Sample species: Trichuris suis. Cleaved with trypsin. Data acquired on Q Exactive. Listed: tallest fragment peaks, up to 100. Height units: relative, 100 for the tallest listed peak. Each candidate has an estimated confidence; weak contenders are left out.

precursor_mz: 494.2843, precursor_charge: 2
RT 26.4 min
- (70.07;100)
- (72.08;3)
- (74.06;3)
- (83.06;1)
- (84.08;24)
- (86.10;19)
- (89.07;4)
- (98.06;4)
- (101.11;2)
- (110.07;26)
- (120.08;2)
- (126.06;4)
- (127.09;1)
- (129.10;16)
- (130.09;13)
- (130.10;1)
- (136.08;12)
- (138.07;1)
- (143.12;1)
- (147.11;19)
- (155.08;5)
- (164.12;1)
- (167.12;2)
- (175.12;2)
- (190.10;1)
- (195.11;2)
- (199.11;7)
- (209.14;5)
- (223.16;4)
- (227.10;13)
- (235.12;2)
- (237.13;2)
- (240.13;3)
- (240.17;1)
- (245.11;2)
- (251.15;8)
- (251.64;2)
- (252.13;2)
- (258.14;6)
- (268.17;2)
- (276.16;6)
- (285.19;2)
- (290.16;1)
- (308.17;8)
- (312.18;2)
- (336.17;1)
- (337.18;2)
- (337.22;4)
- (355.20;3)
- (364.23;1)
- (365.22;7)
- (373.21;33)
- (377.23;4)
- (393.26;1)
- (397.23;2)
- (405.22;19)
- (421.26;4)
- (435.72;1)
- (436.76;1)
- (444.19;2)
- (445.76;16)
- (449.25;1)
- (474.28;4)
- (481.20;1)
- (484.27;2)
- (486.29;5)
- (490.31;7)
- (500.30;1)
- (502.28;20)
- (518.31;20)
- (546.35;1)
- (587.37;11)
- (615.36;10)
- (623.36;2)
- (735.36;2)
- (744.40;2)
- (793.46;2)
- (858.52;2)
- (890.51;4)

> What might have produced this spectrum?
PPGIHIPEK
Posterior probability: 0.99

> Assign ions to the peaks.
- 70.07: P immonium
- 373.21: y3
- 110.07: H immonium
- 84.08: K-NH3 immonium
- 518.31: internal-PGIHI
- 502.28: b5
- 147.11: y1
- 86.10: L/I immonium
- 405.22: internal-PGIH
- 445.76: y8(2+)
- 129.10: y1-H2O
- 227.10: internal-PE
- 130.09: y1-NH3
- 587.37: a6
- 615.36: b6
- 251.15: internal-IH
- 308.17: internal-GIH
- 365.22: b4
- 199.11: internal-PE-CO
- 258.14: y2-H2O
- 276.16: y2
- 155.08: internal-PG
- 486.29: y4
- 223.16: internal-IH-CO
- 337.22: a4
- 421.26: internal-GIHI
- 890.51: y8
- 474.28: a5
- 355.20: y3-H2O
- 252.13: b3
- 623.36: y5
- 793.46: y7
- 268.17: internal-PGI
- 397.23: y7(2+)
- 167.12: a2
- 195.11: b2
- 251.64: b5(2+)
- 312.18: y5(2+)
- 484.27: b5-H2O
- 101.11: K immonium
- 364.23: internal-IHI
- 130.10: y1-H2O M+1
- 127.09: internal-PG-CO

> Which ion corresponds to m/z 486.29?
m/z 486.29 corresponds to y4, i.e. the last 4 residues (IPEK), charge 1+.